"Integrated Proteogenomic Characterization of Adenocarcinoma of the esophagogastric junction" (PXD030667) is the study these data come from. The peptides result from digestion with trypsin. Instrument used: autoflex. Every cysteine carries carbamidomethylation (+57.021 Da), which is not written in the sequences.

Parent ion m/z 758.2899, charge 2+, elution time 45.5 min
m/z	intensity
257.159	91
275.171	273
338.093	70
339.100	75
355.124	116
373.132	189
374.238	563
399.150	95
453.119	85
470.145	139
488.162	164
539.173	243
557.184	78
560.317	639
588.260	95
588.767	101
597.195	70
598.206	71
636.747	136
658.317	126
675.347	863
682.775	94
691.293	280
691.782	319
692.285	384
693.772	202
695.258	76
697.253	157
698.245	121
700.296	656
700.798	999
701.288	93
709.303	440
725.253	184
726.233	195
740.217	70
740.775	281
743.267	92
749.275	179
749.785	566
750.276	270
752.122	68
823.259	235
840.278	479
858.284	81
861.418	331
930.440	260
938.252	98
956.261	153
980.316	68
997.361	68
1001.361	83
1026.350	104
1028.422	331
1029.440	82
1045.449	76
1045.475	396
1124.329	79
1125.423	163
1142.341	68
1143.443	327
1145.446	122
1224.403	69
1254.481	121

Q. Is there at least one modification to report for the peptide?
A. Yes, the following: phosphorylation on S5.

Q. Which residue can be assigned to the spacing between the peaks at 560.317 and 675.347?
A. The two peaks differ by 115.030; this matches aspartate (D), residue mass 115.027.

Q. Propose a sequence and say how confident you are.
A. ENEDS[+79.9663]WDWVQK
ID confidence: 99%

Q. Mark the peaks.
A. 675.347: y(5), 560.317: y(4), 749.785: precursor-NH3++, 374.238: y(3), 709.303: precursor-H3PO4++, 1045.475: y(8)-H3PO4, 861.418: y(6), 1028.422: y(7), 1143.443: y(8), 275.171: y(2), 930.440: y(7)-H3PO4, 693.772: y(10)++, 373.132: b(3), 749.275: precursor-H2O++, 488.162: b(4), 1125.423: y(8)-H2O, 956.261: b(7), 470.145: b(4)-H2O, 636.747: y(9)++, 658.317: y(5)-NH3, 1254.481: y(9)-H2O, 355.124: b(3)-H2O, 938.252: b(7)-H2O, 743.267: b(6)-H3PO4, 257.159: y(2)-H2O, 858.284: b(7)-H3PO4, 1124.329: b(8)-H2O, 557.184: b(5)-H3PO4, 1142.341: b(8)

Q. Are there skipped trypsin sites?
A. It has none.

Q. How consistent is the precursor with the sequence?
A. The theoretical m/z is 758.2930, which gives an error of -4.1 ppm.

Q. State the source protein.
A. Integrin alpha-9 (ITGA9, Q13797), residues 1023 to 1033.

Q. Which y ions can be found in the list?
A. y2, y3, y4, y5, y6, y7, y8, y9 and y10.